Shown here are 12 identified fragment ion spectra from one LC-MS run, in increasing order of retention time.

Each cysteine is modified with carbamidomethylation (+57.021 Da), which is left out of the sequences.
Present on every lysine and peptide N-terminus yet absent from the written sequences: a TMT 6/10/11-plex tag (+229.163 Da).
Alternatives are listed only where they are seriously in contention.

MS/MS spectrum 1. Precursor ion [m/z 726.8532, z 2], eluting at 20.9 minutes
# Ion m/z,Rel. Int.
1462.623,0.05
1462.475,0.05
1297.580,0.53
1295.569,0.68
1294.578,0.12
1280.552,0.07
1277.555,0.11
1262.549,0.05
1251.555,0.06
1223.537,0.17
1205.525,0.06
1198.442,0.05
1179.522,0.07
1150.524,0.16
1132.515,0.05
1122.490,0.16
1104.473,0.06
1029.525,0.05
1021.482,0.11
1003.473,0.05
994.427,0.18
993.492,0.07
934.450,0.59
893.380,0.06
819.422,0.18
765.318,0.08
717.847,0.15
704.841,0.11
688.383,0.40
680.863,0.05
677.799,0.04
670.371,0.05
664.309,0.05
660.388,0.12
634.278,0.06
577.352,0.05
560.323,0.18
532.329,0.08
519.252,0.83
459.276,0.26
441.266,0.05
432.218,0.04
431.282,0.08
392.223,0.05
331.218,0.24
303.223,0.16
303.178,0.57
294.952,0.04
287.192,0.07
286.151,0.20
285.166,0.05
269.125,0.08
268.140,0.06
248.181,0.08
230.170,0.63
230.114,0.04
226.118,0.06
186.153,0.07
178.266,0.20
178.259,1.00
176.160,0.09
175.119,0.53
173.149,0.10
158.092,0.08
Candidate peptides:
1) TQTQMDSEQR (0.99)
Residues whose order the peaks leave open: none
Annotation:
175.12  y1
303.18  y2
432.22  y3
519.25  y4
634.28  y5
765.32  y6
893.38  y7
994.43  y8
1122.49  y9
331.22  b1
459.28  b2
560.32  b3
688.38  b4
819.42  b5
934.45  b6
1021.48  b7
1150.52  b8
158.09  y1-NH3
285.17  y2-H2O
286.15  y2-NH3
1104.47  y9-H2O
441.27  b2-H2O
670.37  b4-H2O
1003.47  b7-H2O
1132.52  b8-H2O
303.22  a1
431.28  a2
532.33  a3
660.39  a4
993.49  a7
717.85  precursor-H2O++
230.11  internal QT
230.17  cleaved tag

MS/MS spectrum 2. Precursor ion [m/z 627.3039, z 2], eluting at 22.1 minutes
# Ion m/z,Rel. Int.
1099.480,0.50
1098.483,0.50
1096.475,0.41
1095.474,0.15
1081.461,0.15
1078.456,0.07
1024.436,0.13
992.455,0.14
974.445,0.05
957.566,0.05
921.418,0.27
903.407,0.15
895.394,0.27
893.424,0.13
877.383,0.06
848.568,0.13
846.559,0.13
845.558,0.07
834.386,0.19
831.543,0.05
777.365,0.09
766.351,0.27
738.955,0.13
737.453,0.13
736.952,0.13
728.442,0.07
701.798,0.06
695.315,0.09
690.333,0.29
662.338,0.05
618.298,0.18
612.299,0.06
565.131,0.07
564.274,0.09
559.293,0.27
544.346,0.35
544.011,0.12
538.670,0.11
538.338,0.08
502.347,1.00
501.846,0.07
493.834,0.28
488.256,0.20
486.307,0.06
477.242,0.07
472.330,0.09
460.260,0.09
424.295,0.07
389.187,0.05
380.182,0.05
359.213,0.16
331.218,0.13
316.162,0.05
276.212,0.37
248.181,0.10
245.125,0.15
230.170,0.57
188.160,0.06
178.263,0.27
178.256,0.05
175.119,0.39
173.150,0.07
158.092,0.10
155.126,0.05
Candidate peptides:
1) EEAMSGSASR (0.99)
Organism: Cricetulus griseus | Residues whose order the peaks leave open: none
Annotation:
175.12  y1
477.24  y5
564.27  y6
695.32  y7
766.35  y8
895.39  y9
359.21  b1
488.26  b2
559.29  b3
690.33  b4
777.37  b5
834.39  b6
921.42  b7
992.46  b8
158.09  y1-NH3
245.13  y2-NH3
316.16  y3-NH3
877.38  y9-H2O
903.41  b7-H2O
974.45  b8-H2O
331.22  a1
460.26  a2
662.34  a4
893.42  a7
618.30  precursor-H2O++
230.17  cleaved tag

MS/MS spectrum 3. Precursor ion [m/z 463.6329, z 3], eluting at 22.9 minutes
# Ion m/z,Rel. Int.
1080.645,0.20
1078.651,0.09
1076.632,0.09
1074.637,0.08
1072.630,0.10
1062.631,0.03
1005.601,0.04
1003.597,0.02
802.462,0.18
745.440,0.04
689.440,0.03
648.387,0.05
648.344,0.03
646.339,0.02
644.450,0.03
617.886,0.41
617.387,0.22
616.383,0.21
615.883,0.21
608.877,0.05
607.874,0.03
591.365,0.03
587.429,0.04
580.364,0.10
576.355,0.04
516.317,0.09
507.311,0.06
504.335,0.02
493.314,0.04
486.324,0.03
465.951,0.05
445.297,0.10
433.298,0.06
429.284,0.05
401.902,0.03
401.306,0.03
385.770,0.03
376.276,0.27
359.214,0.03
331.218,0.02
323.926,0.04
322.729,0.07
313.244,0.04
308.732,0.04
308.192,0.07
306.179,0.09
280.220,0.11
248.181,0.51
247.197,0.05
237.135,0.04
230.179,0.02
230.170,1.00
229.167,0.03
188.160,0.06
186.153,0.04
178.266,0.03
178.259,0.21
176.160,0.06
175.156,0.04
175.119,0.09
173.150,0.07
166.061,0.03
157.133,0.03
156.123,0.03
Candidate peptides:
1) KGPGSQK (0.90)
Residues whose order the peaks leave open: none
Annotation:
376.28  y1
504.34  y2
591.37  y3
648.39  y4
745.44  y5
802.46  y6
587.43  b1
644.45  b2
322.73  b2++
507.31  b6++
486.32  y2-H2O
230.17  cleaved tag

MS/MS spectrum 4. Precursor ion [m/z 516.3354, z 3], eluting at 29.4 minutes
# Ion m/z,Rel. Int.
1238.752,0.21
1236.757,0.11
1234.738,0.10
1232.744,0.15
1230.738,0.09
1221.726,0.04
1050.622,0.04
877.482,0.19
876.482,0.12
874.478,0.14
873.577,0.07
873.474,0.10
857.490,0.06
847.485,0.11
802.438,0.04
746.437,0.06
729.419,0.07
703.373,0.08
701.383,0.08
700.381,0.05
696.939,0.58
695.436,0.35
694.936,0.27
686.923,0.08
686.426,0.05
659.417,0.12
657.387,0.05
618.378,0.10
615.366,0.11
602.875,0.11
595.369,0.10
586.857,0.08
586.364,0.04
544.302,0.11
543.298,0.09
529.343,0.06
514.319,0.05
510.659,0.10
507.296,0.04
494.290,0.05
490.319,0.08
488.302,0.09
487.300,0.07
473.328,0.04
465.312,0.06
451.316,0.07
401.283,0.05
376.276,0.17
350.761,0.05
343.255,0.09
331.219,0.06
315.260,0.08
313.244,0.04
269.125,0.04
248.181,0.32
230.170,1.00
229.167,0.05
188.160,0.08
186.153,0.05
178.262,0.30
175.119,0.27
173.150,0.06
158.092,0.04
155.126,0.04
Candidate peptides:
1) LKTQQNK (0.99)
Residues whose order the peaks leave open: none
Annotation:
376.28  y1
490.32  y2
618.38  y3
746.44  y4
847.49  y5
602.88  y6++
343.26  b1
350.76  b2++
401.28  b3++
465.31  b4++
529.34  b5++
586.36  b6++
315.26  a1
510.66  precursor-NH3+++
230.17  cleaved tag

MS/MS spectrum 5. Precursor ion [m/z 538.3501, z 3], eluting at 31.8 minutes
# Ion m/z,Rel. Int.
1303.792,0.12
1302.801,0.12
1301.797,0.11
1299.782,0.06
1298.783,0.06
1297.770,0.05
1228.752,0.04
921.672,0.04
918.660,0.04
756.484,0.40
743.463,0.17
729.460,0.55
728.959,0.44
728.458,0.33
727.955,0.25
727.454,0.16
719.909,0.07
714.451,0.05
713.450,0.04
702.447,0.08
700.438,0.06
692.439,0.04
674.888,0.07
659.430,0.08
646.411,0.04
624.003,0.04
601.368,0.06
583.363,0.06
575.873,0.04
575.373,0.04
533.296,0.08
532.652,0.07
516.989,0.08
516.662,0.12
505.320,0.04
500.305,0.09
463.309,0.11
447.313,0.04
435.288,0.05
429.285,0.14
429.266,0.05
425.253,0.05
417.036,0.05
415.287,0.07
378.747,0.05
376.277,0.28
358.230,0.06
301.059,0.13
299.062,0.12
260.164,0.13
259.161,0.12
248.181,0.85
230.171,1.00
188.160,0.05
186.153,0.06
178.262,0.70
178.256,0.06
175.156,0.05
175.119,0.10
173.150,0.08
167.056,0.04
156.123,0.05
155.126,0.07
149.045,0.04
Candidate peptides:
1) QAAKPPVSK (0.90)
Residues whose order the peaks leave open: P6-V7
Annotation:
376.28  y1
463.31  y2
659.43  y4
756.48  y5
378.75  y5++
358.23  b1
429.27  b2
500.31  b3
429.29  b4++
575.87  b7++
230.17  cleaved tag

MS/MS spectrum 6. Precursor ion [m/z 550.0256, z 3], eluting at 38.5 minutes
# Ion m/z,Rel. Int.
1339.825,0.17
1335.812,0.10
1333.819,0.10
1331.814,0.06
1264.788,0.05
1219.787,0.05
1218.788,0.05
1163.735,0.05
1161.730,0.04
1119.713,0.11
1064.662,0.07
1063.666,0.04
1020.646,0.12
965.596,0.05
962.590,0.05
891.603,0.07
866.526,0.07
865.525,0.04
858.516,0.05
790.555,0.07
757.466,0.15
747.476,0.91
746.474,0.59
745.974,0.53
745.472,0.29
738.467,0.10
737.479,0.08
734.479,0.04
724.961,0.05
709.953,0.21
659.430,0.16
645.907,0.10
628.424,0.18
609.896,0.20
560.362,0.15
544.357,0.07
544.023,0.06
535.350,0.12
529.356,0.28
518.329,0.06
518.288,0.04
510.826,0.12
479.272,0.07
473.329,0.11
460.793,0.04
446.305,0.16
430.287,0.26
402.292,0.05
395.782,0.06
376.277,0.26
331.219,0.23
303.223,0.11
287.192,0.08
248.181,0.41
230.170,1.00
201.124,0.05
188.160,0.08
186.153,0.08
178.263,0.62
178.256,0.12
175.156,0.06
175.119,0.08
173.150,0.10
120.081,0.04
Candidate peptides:
1) TVVVETGKK (0.99)
Residues whose order the peaks leave open: G7-K8
Annotation:
376.28  y1
790.56  y3
395.78  y3++
891.60  y4
446.31  y4++
1020.65  y5
510.83  y5++
1119.71  y6
560.36  y6++
1218.79  y7
609.90  y7++
659.43  y8++
331.22  b1
430.29  b2
529.36  b3
628.42  b4
757.47  b5
858.52  b6
303.22  a1
402.29  a2
544.02  precursor-H2O+++
230.17  cleaved tag
544.36  precursor-H2O+++ 13C
1219.79  y7 13C

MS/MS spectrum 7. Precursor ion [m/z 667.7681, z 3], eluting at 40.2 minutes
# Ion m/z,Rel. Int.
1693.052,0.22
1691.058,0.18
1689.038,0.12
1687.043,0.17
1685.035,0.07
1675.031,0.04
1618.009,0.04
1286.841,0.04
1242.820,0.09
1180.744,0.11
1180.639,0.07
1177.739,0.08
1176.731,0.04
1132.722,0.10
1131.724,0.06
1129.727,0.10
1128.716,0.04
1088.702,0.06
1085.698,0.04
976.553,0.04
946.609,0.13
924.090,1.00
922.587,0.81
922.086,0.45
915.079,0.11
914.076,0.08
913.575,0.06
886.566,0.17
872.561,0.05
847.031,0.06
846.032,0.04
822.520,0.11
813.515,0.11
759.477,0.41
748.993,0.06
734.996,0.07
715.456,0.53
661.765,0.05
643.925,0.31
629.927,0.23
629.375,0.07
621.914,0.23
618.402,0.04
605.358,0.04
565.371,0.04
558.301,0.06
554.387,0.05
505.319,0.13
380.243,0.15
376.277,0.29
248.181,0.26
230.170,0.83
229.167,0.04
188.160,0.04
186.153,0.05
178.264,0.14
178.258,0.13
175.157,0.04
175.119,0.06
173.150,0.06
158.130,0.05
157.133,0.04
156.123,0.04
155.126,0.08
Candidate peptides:
1) GKDIGKPIEK (0.99)
Residues whose order the peaks leave open: G1-D3, G5-K6
Annotation:
376.28  y1
505.32  y2
618.40  y3
715.46  y4
1129.73  y6
565.37  y6++
1242.82  y7
621.91  y7++
759.48  b3
380.24  b3++
872.56  b4
1286.84  b6
643.93  b6++
748.99  b8++
813.52  b9++
661.77  precursor-H2O+++
230.17  cleaved tag

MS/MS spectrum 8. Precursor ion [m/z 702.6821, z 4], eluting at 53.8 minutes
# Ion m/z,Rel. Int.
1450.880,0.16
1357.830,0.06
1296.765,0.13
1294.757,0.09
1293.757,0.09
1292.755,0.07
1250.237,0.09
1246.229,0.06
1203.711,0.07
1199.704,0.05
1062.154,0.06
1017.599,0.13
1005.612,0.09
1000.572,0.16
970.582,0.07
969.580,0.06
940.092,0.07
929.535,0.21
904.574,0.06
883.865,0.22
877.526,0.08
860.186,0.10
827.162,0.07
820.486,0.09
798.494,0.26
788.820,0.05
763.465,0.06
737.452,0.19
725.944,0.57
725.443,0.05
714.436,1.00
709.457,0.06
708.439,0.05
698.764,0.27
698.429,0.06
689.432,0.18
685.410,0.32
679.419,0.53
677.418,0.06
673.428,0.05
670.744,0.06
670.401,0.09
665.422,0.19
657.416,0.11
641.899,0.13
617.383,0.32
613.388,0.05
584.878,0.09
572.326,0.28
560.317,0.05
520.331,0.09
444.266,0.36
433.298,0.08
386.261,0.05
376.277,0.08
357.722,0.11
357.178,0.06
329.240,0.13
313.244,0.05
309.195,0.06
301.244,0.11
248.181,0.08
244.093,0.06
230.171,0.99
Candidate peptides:
1) VDQIIMAKPAGGPKPPSGK (0.99)
Residues whose order the peaks leave open: P13-K14
Annotation:
376.28  y1
433.30  y2
520.33  y3
617.38  y4
309.20  y4++
714.44  y5
357.72  y5++
584.88  y7++
613.39  y8++
641.90  y9++
677.42  y10++
1450.88  y11
725.94  y11++
904.57  y12++
940.09  y13++
1005.61  y14++
670.74  y14+++
1062.15  y15++
708.44  y15+++
788.82  y17+++
827.16  y18+++
329.24  b1
444.27  b2
572.33  b3
685.41  b4
798.49  b5
929.54  b6
1000.57  b7
1357.83  b8
679.42  b8++
763.47  b10++
820.49  b12++
698.76  b14+++
301.24  a1
657.42  a4
698.43  precursor-NH3++++
244.09  internal DQ
357.18  internal DQI
673.43  internal IMAK
737.45  internal PAGGPK
230.17  cleaved tag

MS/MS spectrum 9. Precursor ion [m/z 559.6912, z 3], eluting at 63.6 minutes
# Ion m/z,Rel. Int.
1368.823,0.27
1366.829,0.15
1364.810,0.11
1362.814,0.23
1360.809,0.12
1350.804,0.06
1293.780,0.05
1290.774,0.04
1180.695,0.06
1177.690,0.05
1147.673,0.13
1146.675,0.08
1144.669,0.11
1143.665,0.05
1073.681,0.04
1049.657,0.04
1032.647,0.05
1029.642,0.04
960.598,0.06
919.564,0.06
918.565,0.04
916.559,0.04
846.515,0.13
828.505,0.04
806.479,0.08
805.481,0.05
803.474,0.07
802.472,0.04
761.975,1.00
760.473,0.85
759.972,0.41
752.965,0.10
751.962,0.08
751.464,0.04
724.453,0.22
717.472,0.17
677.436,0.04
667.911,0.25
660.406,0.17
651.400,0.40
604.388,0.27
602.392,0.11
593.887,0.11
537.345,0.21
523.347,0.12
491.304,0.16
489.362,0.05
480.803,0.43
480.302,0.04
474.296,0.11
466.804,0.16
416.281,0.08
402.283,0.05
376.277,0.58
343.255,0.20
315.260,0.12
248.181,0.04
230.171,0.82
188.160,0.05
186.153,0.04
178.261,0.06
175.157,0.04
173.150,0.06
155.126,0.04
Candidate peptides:
1) LMKEILDK (0.99)
Residues whose order the peaks leave open: none
Annotation:
376.28  y1
491.30  y2
604.39  y3
717.47  y4
846.52  y5
602.39  y6++
667.91  y7++
343.26  b1
474.30  b2
416.28  b3++
960.60  b4
480.80  b4++
1073.68  b5
537.35  b5++
593.89  b6++
651.40  b7++
828.51  y5-H2O
315.26  a1
230.17  cleaved tag

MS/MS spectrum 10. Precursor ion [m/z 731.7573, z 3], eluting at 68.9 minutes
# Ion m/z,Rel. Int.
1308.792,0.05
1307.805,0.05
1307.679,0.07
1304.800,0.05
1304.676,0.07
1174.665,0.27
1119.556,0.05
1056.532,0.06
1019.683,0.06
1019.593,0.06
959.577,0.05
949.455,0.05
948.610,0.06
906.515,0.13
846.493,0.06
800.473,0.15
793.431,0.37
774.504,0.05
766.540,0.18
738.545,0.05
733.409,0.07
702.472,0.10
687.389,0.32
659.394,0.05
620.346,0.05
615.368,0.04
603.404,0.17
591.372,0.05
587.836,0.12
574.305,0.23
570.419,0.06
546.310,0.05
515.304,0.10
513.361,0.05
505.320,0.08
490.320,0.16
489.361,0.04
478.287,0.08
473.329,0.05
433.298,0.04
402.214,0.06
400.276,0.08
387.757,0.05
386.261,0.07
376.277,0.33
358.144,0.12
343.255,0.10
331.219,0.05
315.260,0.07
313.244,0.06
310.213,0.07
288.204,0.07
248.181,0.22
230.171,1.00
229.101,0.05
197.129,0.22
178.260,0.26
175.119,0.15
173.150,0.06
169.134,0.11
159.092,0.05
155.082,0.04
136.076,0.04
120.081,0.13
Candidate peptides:
1) TFISDLLPSTDKELR (0.99)
Residues whose order the peaks leave open: S4-D5, P8-D11, K12-E13
Annotation:
175.12  y1
288.20  y2
774.50  y4
387.76  y4++
1174.67  y8
587.84  y8++
331.22  b1
478.29  b2
591.37  b3
793.43  b5
906.52  b6
1019.59  b7
120.08  imm F
230.17  cleaved tag
Likely co-fragmented peptide: GLDFALLQK, 2+, precursor 731.96. Ions: y1 376.28, b2 400.28, b3 515.30, b5 733.41, b6 846.49, y6 948.61, b7 959.58

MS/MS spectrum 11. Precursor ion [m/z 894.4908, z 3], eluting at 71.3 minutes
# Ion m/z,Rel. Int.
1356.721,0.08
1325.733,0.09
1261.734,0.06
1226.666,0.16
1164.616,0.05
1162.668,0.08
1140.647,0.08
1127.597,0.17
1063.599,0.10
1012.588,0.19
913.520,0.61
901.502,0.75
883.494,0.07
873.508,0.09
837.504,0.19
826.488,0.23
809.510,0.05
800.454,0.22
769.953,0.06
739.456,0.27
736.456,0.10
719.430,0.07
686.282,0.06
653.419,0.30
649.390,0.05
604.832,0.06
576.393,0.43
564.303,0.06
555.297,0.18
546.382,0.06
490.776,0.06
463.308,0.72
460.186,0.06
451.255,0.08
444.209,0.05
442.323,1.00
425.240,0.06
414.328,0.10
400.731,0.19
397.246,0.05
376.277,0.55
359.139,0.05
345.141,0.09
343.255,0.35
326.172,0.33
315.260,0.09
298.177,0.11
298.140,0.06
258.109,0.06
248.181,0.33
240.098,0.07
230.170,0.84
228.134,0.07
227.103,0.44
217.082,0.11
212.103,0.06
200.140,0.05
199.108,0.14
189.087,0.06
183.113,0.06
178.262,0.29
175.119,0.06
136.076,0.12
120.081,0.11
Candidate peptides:
1) LVPNM[Oxidation]TPEVVSEQVSSYLSK (0.99)
Organism: Cricetulus griseus | Residues whose order the peaks leave open: P3-N4, P7-E8, S11-E12
Annotation:
376.28  y1
463.31  y2
576.39  y3
739.46  y4
826.49  y5
913.52  y6
1012.59  y7
1140.65  y8
1356.72  y10
343.26  b1
442.32  b2
653.42  b4
800.45  b5
901.50  b6
1127.60  b8
1226.67  b9
1325.73  b10
736.46  b5-CH4SO
837.50  b6-CH4SO
883.49  b6-H2O
1063.60  b8-CH4SO
1162.67  b9-CH4SO
1261.73  b10-CH4SO
315.26  a1
414.33  a2
873.51  a6
189.09  internal SE-CO
199.11  internal TP
200.14  internal QV-CO
212.10  internal PN
217.08  internal SE
227.10  internal PE
228.13  internal QV
240.10  internal EQ-H2O
258.11  internal EQ
326.17  internal PEV
345.14  internal SEQ
359.14  internal PNM[Oxidation]
425.24  internal PEVV
444.21  internal VSEQ
460.19  internal PNM[Oxidation]T
686.28  internal PNM[Oxidation]TPE
136.08  imm Y
230.17  cleaved tag

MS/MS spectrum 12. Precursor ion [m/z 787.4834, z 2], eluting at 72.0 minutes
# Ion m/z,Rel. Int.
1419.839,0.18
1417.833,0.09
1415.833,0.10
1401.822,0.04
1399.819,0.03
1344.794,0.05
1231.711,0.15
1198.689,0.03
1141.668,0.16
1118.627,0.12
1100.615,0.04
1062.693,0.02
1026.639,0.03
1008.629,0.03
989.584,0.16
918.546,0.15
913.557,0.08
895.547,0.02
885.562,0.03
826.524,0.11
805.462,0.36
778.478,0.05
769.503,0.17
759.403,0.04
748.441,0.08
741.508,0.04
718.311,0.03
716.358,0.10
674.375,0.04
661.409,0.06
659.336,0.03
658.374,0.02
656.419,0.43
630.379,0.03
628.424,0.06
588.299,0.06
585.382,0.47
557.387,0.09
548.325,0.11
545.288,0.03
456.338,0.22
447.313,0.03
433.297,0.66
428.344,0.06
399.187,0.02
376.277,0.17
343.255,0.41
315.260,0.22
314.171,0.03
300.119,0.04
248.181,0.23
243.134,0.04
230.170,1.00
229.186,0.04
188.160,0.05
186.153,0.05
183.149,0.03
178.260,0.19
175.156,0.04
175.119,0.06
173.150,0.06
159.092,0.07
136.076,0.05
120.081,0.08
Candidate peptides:
1) LLEAIGSLDGK (0.99)
Residues whose order the peaks leave open: none
Annotation:
376.28  y1
433.30  y2
548.33  y3
661.41  y4
748.44  y5
805.46  y6
918.55  y7
989.58  y8
1118.63  y9
1231.71  y10
343.26  b1
456.34  b2
585.38  b3
656.42  b4
769.50  b5
826.52  b6
913.56  b7
1026.64  b8
1141.67  b9
1198.69  b10
1100.62  y9-H2O
895.55  b7-H2O
1008.63  b8-H2O
315.26  a1
428.34  a2
557.39  a3
628.42  a4
741.51  a5
885.56  a7
778.48  precursor-H2O++
243.13  internal LE
314.17  internal LEA
230.17  cleaved tag

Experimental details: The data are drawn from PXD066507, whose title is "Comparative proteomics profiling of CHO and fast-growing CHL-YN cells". The origin of the sample is Cricetulus griseus. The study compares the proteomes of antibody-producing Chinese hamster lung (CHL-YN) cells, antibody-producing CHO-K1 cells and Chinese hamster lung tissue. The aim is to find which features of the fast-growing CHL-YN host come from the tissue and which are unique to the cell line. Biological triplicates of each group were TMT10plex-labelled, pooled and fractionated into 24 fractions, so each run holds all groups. Sample details: tmt channels: CHO-K1-IgG cells, CHL-YN-IgG cells, lung tissue (triplicates); fraction: 24. The peptides come from proteins digested with trypsin. Instrument: Orbitrap Fusion Lumos; fragmentation: HCD.